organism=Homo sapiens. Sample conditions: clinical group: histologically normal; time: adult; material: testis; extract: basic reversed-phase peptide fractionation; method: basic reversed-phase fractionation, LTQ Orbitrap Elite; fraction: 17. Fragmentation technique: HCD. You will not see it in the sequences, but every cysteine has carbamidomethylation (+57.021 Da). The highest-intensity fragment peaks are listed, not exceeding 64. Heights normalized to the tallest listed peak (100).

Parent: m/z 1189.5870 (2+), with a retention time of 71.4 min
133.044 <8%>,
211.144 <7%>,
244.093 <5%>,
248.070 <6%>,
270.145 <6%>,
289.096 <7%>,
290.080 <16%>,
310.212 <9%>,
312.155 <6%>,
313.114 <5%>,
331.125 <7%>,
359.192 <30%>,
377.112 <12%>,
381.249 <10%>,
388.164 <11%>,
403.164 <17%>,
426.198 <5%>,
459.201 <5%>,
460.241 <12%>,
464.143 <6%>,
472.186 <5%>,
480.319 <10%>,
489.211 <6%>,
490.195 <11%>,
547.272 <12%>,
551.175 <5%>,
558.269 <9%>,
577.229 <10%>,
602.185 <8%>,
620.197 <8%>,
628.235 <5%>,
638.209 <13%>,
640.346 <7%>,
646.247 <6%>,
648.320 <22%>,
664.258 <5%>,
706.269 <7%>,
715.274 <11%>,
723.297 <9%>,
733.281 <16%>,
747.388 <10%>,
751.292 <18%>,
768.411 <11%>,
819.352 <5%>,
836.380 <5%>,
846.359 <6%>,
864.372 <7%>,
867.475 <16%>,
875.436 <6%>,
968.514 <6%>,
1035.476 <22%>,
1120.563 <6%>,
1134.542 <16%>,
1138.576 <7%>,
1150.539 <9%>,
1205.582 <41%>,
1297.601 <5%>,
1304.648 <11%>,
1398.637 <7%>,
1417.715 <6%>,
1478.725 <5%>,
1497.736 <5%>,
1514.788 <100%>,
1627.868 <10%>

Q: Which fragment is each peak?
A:
359.19 y3 +PDK
460.24 y4 +T
547.27 y5 +S
648.32 y6 +T
747.39 y7 +V
1035.48 y9 +CQ
1134.54 y10 +V
1205.58 y11 +A
1304.65 y12 +V
1514.79 y14 +PL
1627.87 y15 +L
751.29 b7
864.37 b8 +L
270.15 b3-H2O
733.28 b7-H2O
846.36 b8-H2O
723.30 a7
836.38 a8
211.14 int(LP)
248.07 int(SC)
289.10 int(CQ)
290.08 int(CE)
310.21 int(PLV)
377.11 int(SCE)
381.25 int(PLVA)
388.16 int(VCQ)
403.16 int(CEL)
459.20 int(AVCQ)
464.14 int(SSCE)
480.32 int(PLVAV)
489.21 int(CQVT)
490.20 int(SCEL)
640.35 int(PLVAVC)
133.04 C(cam) immonium

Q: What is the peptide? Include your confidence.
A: ISSSSCELPLVAVCQVTSTPDK
ID confidence: firm

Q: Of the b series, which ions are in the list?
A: b7 and b8.

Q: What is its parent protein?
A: Deaminated glutathione amidase (NIT1, Q86X76), residues 39 to 60.

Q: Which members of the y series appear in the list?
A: y3, y4, y5, y6, y7, y9, y10, y11, y12, y14 and y15.